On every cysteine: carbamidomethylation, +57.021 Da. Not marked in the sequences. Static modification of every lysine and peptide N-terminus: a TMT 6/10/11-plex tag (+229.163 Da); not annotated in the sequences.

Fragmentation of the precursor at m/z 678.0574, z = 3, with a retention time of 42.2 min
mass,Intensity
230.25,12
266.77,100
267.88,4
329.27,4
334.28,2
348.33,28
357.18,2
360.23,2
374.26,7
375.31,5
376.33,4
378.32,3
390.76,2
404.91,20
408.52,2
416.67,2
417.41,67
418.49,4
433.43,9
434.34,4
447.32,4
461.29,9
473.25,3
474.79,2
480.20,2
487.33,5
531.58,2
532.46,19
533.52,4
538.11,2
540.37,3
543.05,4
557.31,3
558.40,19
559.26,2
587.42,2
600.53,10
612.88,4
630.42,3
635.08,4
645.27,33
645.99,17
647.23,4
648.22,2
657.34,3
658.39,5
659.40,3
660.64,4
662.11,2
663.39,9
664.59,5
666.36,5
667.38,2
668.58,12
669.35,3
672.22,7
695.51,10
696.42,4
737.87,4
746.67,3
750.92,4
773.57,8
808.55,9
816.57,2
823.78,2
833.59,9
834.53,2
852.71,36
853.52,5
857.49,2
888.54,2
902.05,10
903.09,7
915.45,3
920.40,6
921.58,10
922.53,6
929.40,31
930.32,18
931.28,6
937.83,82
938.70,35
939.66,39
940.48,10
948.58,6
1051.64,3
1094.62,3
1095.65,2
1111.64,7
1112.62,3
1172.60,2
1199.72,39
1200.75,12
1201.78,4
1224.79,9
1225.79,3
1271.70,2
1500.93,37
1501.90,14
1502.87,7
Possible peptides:
- VGTAHIIYN[+0.9840]SVDKR: 99%
Monoisotopic mass: 2031.1519 Da; Intensity explained: 56%; Backbone bonds with an ion: 11 of 13; Neutral mass: 2031.150 Da; Order not shown by the fragments: G2-T3, V11-D12
Matched peaks:
- 532.46: y2
- 266.77: y2++
- 746.67: y4
- 833.59: y5
- 417.41: y5++
- 948.58: y6
- 474.79: y6++
- 1111.64: y7
- 1224.79: y8
- 612.88: y8++
- 773.57: y11++
- 852.71: y13++
- 329.27: b1
- 487.33: b3
- 558.40: b4
- 695.51: b5
- 348.33: b5++
- 808.55: b6
- 404.91: b6++
- 921.58: b7
- 461.29: b7++
- 543.05: b8++
- 1199.72: b9
- 600.53: b9++
- 1500.93: b12
- 750.92: b12++
- 929.40: b13++
- 630.42: y3-NH3
- 816.57: y5-NH3
- 1094.62: y7-NH3
- 540.37: b4-H2O
- 533.52: y2 isotope
- 559.26: b4 isotope
- 696.42: b5 isotope
- 834.53: y5 isotope
- 922.53: b7 isotope
- 1095.65: y7-NH3 isotope
- 1112.62: y7 isotope
- 1200.75: b9 isotope
- 1225.79: y8 isotope
- 1501.90: b12 isotope

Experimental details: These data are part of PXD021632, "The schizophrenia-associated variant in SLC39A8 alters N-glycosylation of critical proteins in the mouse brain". The peptides result from digestion with trypsin. Instrument used: Orbitrap Fusion Lumos. Fragmentation used: CID. Fragment m/z values are accurate only to about 0.5.